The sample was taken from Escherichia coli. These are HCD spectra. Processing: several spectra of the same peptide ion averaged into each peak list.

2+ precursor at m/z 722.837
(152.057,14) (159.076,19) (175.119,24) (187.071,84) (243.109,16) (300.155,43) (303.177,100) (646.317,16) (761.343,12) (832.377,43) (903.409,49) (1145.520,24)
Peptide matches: {"DALNQAADDLN(+0.98)QR": "high, 99%"}
PTMs: deamidation on N11 | Molecular formula: C57H93N19O25 | Share of listed intensity explained: 97% | Bond coverage: 8 of 12 | Protein: Cell division protein ZapA (zapA, P0ADS2) | Residues: 25-37 | Organism: Escherichia coli
Labelled peaks: 303.177 -> y2, 187.071 -> b2, 903.409 -> y8, 300.155 -> b3, 832.377 -> y7, 1145.520 -> y10, 175.119 -> y1, 159.076 -> a2, 646.317 -> y5, 243.109 -> internal NQ, 761.343 -> y6